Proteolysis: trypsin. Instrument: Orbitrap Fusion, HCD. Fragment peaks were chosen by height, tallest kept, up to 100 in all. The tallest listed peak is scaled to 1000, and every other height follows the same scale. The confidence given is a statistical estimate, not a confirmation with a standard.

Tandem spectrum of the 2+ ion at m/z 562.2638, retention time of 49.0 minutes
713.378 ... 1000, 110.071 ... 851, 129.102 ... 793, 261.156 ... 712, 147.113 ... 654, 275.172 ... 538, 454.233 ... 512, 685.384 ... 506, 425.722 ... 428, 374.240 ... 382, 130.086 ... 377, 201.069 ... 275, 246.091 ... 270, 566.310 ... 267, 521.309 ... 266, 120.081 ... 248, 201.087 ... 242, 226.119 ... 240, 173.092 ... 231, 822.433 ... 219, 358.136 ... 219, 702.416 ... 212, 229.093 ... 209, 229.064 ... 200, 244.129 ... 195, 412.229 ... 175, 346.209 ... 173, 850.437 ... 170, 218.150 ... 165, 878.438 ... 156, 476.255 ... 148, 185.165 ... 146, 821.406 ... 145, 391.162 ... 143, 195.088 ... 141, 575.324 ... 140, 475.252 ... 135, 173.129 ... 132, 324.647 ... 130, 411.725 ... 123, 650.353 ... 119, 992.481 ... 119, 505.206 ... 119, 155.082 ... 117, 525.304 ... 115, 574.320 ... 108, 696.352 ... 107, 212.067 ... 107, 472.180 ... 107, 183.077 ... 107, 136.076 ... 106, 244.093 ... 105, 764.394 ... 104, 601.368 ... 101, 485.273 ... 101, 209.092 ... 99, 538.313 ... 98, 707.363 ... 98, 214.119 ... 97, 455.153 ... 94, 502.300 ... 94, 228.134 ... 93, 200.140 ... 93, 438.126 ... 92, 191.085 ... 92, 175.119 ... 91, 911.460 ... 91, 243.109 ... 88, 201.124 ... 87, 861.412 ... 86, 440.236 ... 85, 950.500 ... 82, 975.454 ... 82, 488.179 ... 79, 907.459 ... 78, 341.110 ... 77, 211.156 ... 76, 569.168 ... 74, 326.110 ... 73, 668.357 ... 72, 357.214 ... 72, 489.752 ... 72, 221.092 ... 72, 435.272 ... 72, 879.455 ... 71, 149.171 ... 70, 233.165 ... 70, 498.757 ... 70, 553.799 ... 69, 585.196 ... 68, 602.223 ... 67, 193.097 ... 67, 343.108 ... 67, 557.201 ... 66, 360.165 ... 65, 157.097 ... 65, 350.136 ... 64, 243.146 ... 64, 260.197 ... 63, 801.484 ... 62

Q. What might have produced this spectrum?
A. MNNNEFINK
Confidence: 99%
Competing matches: none found

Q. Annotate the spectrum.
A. 120.081 -> immonium F; 129.102 -> y1-18; 130.086 -> y1-17; 147.113 -> y1; 229.064 -> b2-17; 243.146 -> y2-18; 244.129 -> y2-17; 246.091 -> b2; 261.156 -> y2; 343.108 -> b3-17; 357.214 -> y3-17; 358.136 -> int(NNE); 374.240 -> y3; 391.162 -> int(NEF); 472.180 -> int(NNNE); 505.206 -> int(NNEF); 521.309 -> y4; 650.353 -> y5; 764.394 -> y6; 861.412 -> y7-17; 878.438 -> y7; 975.454 -> y8-17; 992.481 -> y8
Likely interfering peptide: RVFYFHGAK (2+), giving 218.150 -> y2; 275.172 -> y3; 412.229 -> y4; 566.310 -> b4; 713.378 -> b5; 850.437 -> b6; 907.459 -> b7